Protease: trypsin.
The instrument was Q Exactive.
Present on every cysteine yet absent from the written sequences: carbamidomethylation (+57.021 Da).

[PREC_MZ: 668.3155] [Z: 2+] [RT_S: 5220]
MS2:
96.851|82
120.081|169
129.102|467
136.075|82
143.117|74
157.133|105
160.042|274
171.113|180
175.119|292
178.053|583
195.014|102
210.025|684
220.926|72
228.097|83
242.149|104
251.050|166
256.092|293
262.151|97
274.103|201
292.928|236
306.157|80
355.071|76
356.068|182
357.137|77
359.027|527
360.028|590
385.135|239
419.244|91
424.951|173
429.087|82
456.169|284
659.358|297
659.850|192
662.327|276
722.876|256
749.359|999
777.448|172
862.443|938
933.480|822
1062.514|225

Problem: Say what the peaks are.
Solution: y1 +R 175.119 | y2 +M 306.157 | y3 +I 419.244 | y5 +QD 662.327 | y6 +S 749.359 | y7 +L 862.443 | y8 +A 933.480 | y9 +E 1062.514 | b3 +DGT 274.103 | b3-H2O 256.092 | b4-H2O 385.135 | b5-H2O 456.169

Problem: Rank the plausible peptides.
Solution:
#1 DGTEALSQDIMR (confidence 0.99)

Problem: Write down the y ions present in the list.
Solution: y1, y2, y3, y5, y6, y7, y8 and y9.

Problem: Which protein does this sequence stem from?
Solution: GTPase Obg (obg, Q9HVL8), residues 320 to 331.

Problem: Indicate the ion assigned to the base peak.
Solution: The signal at m/z 749.359 is annotated y6: the last 6 residues (SQDIMR), charge 1+.